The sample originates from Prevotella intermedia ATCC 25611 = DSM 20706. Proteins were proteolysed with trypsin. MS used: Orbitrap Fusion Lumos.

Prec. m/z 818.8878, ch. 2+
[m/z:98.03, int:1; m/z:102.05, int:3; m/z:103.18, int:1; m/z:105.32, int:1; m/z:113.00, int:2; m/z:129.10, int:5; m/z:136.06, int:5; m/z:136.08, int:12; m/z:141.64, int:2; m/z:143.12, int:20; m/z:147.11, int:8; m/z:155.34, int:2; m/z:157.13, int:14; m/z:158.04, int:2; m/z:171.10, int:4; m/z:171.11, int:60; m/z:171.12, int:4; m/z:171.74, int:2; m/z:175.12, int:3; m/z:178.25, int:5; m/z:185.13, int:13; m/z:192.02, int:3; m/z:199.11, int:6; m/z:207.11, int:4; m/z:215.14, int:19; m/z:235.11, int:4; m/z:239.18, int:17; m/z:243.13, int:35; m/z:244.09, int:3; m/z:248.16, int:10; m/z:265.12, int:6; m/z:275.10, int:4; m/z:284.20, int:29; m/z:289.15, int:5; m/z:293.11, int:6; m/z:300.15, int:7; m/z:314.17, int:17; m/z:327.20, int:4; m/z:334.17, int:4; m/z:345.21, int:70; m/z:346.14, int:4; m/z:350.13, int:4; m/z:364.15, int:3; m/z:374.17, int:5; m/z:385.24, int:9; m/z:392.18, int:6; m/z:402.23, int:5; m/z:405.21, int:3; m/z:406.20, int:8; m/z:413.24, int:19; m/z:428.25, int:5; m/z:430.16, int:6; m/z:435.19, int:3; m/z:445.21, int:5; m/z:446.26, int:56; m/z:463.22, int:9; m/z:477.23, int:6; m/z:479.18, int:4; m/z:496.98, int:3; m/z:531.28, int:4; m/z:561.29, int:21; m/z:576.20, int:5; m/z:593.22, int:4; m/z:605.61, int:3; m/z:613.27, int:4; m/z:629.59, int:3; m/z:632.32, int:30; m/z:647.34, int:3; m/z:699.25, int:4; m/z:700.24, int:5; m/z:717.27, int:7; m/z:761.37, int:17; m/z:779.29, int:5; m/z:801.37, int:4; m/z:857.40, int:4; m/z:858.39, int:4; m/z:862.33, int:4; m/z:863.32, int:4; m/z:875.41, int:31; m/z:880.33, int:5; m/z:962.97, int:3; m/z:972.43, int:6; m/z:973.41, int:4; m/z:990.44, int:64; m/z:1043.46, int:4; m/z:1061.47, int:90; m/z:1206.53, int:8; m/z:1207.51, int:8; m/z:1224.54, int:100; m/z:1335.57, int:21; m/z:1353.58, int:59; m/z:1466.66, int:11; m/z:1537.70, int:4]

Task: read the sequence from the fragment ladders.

The neutral mass of the precursor (m/z 818.8878, 2+) is 1635.761 Da.

y ladder (C-terminus first), start = water + proton (19.018):
y1 147.11: +128.09 = K
y2 248.16: +101.05 = T
y3 345.21: +97.05 = P
y4 446.26: +101.05 = T
y5 561.29: +115.03 = D
y6 632.32: +71.03 = A
y7 761.37: +129.05 = E
y8 875.41: +114.04 = N
y9 990.44: +115.03 = D
y10 1061.47: +71.03 = A
y11 1224.54: +163.07 = Y
y12 1353.58: +129.04 = E
y13 1466.66: +113.08 = L/I
y14 1537.70: +71.04 = A
Remaining mass between the last y ion and MH+: 99.07 = V

b ions, from the N-terminus, starting at a proton (1.007):
b2 171.11: +170.10 = a gap (could be A + V, or G + L/I, in either order)
b3 284.20: +113.09 = L/I
b4 413.24: +129.04 = E
b6 647.34: +234.10 = a gap (could be A + Y, or F + S, or H + P, in either order)

The matching peptide is VAIEYADNEADTPTK; 1635.763 Da is its calculated mass. The steps do not tell L from I, so the letters chosen there are not shown by the ladders.

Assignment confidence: 99%
Ions assigned:
| m/z | ion |
|---|---|
| 1224.54 | y(11) |
| 1061.47 | y(10) |
| 345.21 | y(3) |
| 990.44 | y(9) |
| 171.11 | b(2) |
| 1353.58 | y(12) |
| 446.26 | y(4) |
| 243.13 | internal IE |
| 875.41 | y(8) |
| 632.32 | y(6) |
| 284.20 | b(3) |
| 1335.57 | y(12)-H2O |
| 561.29 | y(5) |
| 143.12 | a(2) |
| 215.14 | internal IE-CO |
| 413.24 | b(4) |
| 761.37 | y(7) |
| 314.17 | internal AIE |
| 157.13 | internal AI-CO |
| 185.13 | internal AI |
| 136.08 | imm. Y |
| 1466.66 | y(13) |
| 248.16 | y(2) |
| 385.24 | a(4) |
| 147.11 | y(1) |
| 1207.51 | y(11)-NH3 |
| 1206.53 | y(11)-H2O |
| 406.20 | internal IEY |
| 300.15 | internal TPT |
| 972.43 | y(9)-H2O |
| 293.11 | internal EY |
| 430.16 | internal ADNE |
| 477.23 | internal AIEY |
| 265.12 | internal EY-CO |
| 199.11 | internal TP |
| 129.10 | y(1)-H2O |
| 428.25 | y(4)-H2O |
| 1043.46 | y(10)-H2O |
| 346.14 | internal EYA-H2O |
| 1537.70 | y(14) |
| 327.20 | y(3)-H2O |
| 235.11 | internal YA |
| 275.10 | internal EY-H2O |
| 857.40 | y(8)-H2O |
| 858.39 | b(8)-H2O |
| 207.11 | internal YA-CO |
| 350.13 | internal YAD |
| 479.18 | internal EYAD |
| 973.41 | y(9)-NH3 |
| 364.15 | internal EYA |
| 647.34 | b(6) |
| 244.09 | internal NE |
| 102.05 | imm. E |